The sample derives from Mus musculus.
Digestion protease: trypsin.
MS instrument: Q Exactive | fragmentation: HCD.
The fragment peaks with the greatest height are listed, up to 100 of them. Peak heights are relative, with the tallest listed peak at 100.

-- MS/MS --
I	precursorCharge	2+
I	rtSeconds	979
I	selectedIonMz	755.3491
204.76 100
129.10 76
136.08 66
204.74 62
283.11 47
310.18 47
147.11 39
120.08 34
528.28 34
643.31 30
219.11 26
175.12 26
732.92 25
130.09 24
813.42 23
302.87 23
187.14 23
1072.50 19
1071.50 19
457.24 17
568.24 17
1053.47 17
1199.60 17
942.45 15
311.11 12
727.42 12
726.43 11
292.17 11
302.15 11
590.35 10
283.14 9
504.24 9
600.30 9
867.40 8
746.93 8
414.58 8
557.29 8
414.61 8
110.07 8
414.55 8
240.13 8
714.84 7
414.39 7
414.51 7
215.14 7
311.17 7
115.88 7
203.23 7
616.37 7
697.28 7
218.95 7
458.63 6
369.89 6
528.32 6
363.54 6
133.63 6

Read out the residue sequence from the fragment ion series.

Charge 2+ and m/z 755.3491 put the neutral mass of the precursor at 1508.684 Da.

y series, C-terminal end first, starting from the mass of water plus a proton (19.018):
y1 147.11: +128.09 = K
y2 310.18: +163.07 = Y
y3 457.24: +147.06 = F
y4 528.28: +71.04 = A
y5 643.31: +115.03 = possibly D
y7 813.42: +170.11 = possibly A + V, or G + L/I
y8 942.45: +129.03 = E
y9 1071.50: +129.05 = E
y10 1199.60: +128.10 = K
From the last y ion to the whole peptide (MH+): 310.09 = possibly M(+15.99) + Y

b series, reading in from the N-terminus, initial value a proton (1.007):
b2 311.11: +310.10 = possibly M(+15.99) + Y
b4 568.24: +257.13 = possibly A + W, or E + K, or R + T
b5 697.28: +129.04 = E
b7 867.40: +170.12 = possibly A + V, or G + L/I

Partial sequence: <gap 310.10>KEE<gap 170.12><gap 115.03>AFYK.

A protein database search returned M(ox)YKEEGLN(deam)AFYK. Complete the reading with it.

- M(ox)Y: calculated 310.099, observed 310.10
- GL: calculated 170.106, observed 170.12
- N(deam): calculated 115.027, observed 115.03
The whole peptide comes to 1508.686 Da, against 1508.684 measured.

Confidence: confident
Marked peaks: 120.08 [immonium F], 129.10 [y1-H2O], 130.09 [y1-NH3], 136.08 [immonium Y], 147.11 [y1], 219.11 [int(AF)], 283.11 [a2], 292.17 [y2-H2O], 310.18 [y2], 311.11 [b2], 457.24 [y3], 504.24 [b4-CH4SO], 528.28 [y4], 568.24 [b4], 600.30 [y10(2+)], 643.31 [y5], 697.28 [b5], 813.42 [y7], 867.40 [b7], 942.45 [y8], 1071.50 [y9], 1072.50 [y9 iso1], 1199.60 [y10]